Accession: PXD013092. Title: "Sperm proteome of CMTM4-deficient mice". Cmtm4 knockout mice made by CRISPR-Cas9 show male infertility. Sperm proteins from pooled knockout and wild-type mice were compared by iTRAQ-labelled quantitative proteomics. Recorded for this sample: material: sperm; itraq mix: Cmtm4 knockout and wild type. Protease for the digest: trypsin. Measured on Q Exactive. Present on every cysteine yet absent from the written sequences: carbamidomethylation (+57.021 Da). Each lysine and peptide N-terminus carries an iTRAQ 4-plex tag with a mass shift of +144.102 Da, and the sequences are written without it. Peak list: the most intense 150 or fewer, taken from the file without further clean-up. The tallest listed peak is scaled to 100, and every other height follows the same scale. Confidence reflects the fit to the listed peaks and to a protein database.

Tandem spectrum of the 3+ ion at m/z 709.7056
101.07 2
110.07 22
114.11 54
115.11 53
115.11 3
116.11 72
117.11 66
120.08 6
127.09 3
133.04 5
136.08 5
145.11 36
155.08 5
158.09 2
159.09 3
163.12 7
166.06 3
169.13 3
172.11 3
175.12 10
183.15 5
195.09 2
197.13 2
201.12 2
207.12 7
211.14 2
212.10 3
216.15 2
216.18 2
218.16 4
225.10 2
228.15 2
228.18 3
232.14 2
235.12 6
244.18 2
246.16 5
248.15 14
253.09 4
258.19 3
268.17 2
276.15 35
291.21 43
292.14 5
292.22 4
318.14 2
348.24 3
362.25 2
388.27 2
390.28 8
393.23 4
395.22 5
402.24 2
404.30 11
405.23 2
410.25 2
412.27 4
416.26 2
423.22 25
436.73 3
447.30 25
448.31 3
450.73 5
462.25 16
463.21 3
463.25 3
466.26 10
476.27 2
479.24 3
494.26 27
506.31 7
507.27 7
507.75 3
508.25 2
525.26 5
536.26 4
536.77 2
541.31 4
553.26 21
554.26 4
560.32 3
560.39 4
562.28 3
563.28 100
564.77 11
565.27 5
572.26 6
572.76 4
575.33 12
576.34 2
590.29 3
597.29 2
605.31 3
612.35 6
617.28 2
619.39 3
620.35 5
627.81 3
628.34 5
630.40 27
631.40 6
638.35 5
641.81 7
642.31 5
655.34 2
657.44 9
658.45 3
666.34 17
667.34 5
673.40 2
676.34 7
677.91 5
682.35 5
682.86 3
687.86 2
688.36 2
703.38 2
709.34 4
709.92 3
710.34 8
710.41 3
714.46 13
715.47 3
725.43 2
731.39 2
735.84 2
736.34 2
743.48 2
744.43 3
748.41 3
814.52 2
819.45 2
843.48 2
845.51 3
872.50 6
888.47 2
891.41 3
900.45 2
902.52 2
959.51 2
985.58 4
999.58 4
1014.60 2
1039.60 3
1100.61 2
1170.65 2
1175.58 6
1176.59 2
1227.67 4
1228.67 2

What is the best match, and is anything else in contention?
TFCIPHGGGGPGMGPIGVK
Match confidence: high, 99%

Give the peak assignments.
291.21 y1, 390.28 y2, 447.30 y3, 560.39 y4, 657.44 y5, 714.46 y6, 845.51 y7, 902.52 y8, 999.58 y9, 1170.65 y12, 1227.67 y13, 682.86 y14 2+, 731.39 y15 2+, 246.16 b1, 393.23 b2, 553.26 b3, 666.34 b4, 900.45 b6, 450.73 b6 2+, 479.24 b7 2+, 507.75 b8 2+, 536.26 b9 2+, 564.77 b10 2+, 641.81 b12 2+, 735.84 b14 2+, 218.16 a1, 525.26 a3, 638.35 a4, 212.10 GGP internal, 268.17 GPI internal, 110.07 immonium H, 120.08 immonium F, 133.04 immonium C(cam), 145.11 cleaved tag, 114.11 reporter, 115.11 reporter, 115.11 reporter, 116.11 reporter, 117.11 reporter, 292.22 y1 isotope, 448.31 y3 isotope, 508.25 b8 2+ isotope, 536.77 b9 2+ isotope, 554.26 b3 isotope, 565.27 b10 2+ isotope, 642.31 b12 2+ isotope, 658.45 y5 isotope, 667.34 b4 isotope, 715.47 y6 isotope, 736.34 b14 2+ isotope, 1228.67 y13 isotope